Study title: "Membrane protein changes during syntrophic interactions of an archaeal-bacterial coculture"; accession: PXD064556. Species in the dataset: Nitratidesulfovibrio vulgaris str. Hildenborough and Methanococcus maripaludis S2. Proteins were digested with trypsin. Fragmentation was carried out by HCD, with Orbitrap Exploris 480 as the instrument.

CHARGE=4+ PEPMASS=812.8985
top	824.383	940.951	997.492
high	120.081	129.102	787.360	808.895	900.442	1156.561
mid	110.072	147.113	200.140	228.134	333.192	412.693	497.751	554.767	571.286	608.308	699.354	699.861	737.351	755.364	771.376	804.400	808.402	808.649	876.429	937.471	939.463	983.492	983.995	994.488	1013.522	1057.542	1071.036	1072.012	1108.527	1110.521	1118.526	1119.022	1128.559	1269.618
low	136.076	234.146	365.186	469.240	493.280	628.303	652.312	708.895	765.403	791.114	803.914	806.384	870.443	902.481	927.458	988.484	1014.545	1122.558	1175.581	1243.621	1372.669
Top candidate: REGLDTDLLTEEHLEELFNGLSEDKMSK
Confidence in the match: 0.99
Modifications: none | Elemental formula: C138H222N36O52S | Mass error: +2.9 ppm | Bonds covered: 21 of 27 | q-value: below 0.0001 | Source protein: Glutamyl-tRNA(Gln) amidotransferase subunit E (gatE, Q6LXT2) | Location: 513-540 | Species: Methanococcus maripaludis | Measured neutral mass: 3247.565 Da
Ions assigned: 940.95: b16 2+; 824.38: y7; 997.49: b17 2+; 120.08: Imm-F; 808.90: parent-NH3 4+ isotope; 787.36: b7; 129.10: y1-H2O; 900.44: b8; 1156.56: b20 2+; 808.65: parent-NH3 4+; 994.49: y9; 876.43: b15 2+; 1071.04: b18 2+; 1119.02: y19 2+ isotope; 412.69: y7 2+; 1108.53: y10; 737.35: y6; 755.36: b13 2+; 147.11: y1; 554.77: y10 2+; 497.75: y9 2+; 937.47: y8; 771.38: b20 3+; 1013.52: b9; 571.29: b5; 1118.53: y19 2+; 608.31: y5; 110.07: Imm-H; 808.40: parent-H2O 4+; 469.24: y8 2+; 234.15: y2; 493.28: y4; 628.30: y11 2+; 365.19: y3; 1372.67: b12; 806.38: y7-H2O; 1243.62: b11; 870.44: y15 2+; 988.48: y26 3+